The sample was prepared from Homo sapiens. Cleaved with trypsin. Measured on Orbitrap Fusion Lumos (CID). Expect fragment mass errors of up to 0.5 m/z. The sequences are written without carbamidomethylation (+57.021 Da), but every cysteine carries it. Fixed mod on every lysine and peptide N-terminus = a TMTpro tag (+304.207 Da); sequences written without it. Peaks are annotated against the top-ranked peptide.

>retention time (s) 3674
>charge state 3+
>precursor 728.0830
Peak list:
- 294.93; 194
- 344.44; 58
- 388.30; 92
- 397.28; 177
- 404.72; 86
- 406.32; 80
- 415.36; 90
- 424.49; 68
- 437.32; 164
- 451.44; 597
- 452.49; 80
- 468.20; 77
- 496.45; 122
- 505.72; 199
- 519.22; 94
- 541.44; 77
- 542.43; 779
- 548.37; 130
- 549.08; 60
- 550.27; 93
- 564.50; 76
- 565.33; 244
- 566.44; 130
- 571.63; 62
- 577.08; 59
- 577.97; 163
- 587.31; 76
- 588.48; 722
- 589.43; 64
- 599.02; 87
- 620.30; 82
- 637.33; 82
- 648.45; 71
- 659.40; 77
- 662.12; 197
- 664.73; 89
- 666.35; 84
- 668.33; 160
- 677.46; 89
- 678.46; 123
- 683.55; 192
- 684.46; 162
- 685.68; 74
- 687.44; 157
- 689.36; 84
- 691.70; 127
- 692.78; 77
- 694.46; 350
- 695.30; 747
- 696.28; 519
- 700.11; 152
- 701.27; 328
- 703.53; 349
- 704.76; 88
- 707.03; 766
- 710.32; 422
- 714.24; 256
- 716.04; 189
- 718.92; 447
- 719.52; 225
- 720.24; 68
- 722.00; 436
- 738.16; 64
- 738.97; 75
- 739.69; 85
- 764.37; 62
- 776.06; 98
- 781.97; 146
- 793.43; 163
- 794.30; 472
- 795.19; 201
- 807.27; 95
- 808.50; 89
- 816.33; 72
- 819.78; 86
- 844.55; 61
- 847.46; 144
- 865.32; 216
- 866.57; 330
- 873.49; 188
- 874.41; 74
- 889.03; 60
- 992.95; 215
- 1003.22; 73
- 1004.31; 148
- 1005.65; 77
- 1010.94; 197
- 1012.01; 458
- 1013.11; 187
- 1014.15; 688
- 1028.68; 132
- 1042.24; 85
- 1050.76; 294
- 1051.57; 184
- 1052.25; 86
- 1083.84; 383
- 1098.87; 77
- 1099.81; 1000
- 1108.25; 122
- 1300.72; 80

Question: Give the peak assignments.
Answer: 451.44 y1 +K | 588.48 y2 +H | 294.93 y2(2+) | 687.44 y3 +V | 344.44 y3(2+) | 873.49 y5 +GE | 1083.84 y7 +PI | 542.43 y7(2+) | 577.97 y8(2+) +A | 710.32 y10(2+) +TY | 781.97 y12(2+) +GS | 889.03 y14(2+) +IT | 406.32 b1 +T | 620.30 b3 +IT | 677.46 b4 +G | 764.37 b5 +S | 1028.68 b7 +TY | 1099.81 b8 +A | 599.02 b9(2+) +P | 866.57 b14(2+) | 541.44 b8-H2O(2+) | 739.69 b12-H2O(2+) | 452.49 y1 iso1 | 589.43 y2 iso1 | 874.41 y5 iso1

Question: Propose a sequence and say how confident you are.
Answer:
- TITGSTYAPIGEVHK, probability 99%